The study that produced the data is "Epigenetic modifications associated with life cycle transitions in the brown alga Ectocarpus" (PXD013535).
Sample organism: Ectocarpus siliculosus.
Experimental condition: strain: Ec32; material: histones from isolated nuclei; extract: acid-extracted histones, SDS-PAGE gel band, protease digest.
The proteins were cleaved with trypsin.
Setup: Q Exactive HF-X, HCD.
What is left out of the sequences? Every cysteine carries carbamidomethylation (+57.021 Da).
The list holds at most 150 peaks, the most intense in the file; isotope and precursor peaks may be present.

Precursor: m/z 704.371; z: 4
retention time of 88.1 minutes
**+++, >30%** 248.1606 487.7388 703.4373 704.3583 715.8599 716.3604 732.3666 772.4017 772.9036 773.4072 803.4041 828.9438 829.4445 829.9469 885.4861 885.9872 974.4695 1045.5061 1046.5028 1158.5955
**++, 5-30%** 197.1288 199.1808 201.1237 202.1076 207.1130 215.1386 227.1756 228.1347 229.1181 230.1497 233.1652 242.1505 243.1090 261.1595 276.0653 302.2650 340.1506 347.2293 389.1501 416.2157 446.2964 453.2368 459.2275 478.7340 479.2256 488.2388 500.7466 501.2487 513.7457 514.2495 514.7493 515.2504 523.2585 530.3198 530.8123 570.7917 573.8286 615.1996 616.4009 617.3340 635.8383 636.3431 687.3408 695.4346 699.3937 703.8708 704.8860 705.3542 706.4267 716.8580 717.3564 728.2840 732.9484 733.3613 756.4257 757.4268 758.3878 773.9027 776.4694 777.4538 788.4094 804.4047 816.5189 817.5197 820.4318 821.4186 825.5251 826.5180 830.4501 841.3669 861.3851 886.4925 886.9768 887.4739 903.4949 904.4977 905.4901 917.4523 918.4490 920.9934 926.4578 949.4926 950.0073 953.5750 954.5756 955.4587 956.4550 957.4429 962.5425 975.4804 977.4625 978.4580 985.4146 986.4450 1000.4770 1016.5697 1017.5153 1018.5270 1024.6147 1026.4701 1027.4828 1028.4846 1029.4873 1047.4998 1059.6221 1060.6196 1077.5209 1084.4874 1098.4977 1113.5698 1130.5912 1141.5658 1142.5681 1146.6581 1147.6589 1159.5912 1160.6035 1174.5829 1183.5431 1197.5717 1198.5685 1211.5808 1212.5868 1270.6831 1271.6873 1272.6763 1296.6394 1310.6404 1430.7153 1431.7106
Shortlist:
1) FREIADANGALLLCDMAHISGLVVTK (confident)
Formula: C123H204N34O37S2 | Theoretical neutral mass: 2813.4568 Da | Share of listed intensity explained: 65% | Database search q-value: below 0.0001 | Organism: Ectocarpus siliculosus | Stretches of unproven order: F1-D6, D15-M16, I19-S20, G21-L22, T25-K26
Fragment ions: 199.1808 -> internal-LL-CO, 201.1237 -> internal-IS, 215.1386 -> y4-NH3++, 227.1756 -> internal-LL, 230.1497 -> y2-H2O+, 242.1505 -> internal-GAL, 243.1090 -> internal-ANG, 248.1606 -> y2+, 276.0653 -> internal-CD, 347.2293 -> y3+, 389.1501 -> internal-LCD, 446.2964 -> y4+, 459.2275 -> b8++, 478.7340 -> b9-H2O++, 479.2256 -> b9-NH3++, 487.7388 -> b9++, 488.2388 -> b9++ 13C, 514.2495 -> b10-H2O++, 514.7493 -> b10-H2O++ 13C, 515.2504 -> b10-H2O++ 13C2, 523.2585 -> b10++, 570.7917 -> b11-H2O++, 616.4009 -> y6+, 635.8383 -> y12++, 636.3431 -> y12++ 13C, 715.8599 -> y13++, 716.3604 -> y13++ 13C, 716.8580 -> y13++ 13C2, 717.3564 -> y13++ 13C3, 732.3666 -> b6+, 772.4017 -> y14++, 772.9036 -> y14++ 13C, 773.4072 -> y14++ 13C2, 773.9027 -> y14++ 13C3, 803.4041 -> b7+, 804.4047 -> b7+ 13C, 816.5189 -> y8+, 817.5197 -> y8+ 13C, 820.4318 -> y15-NH3++, 828.9438 -> y15++, 829.4445 -> y15++ 13C, 829.9469 -> y15++ 13C2, 830.4501 -> y15++ 13C3, 885.4861 -> y16++, 885.9872 -> y16++ 13C, 886.4925 -> y16++ 13C2, 917.4523 -> b8+, 918.4490 -> b8+ 13C, 953.5750 -> y9+, 954.5756 -> y9+ 13C, 956.4550 -> b9-H2O+, 957.4429 -> b9-NH3+, 974.4695 -> b9+, 975.4804 -> b9+ 13C, 1017.5153 -> a10+, 1018.5270 -> a10+ 13C, 1024.6147 -> y10+, 1028.4846 -> b10-NH3+, 1029.4873 -> b10-NH3+ 13C, 1045.5061 -> b10+, 1046.5028 -> b10+ 13C, 1047.4998 -> b10+ 13C2, 1130.5912 -> a11+, 1141.5658 -> b11-NH3+, 1142.5681 -> b11-NH3+ 13C, 1158.5955 -> b11+, 1159.5912 -> b11+ 13C, 1160.6035 -> b11+ 13C2, 1270.6831 -> y12+, 1271.6873 -> y12+ 13C, 1430.7153 -> y13+, 1431.7106 -> y13+ 13C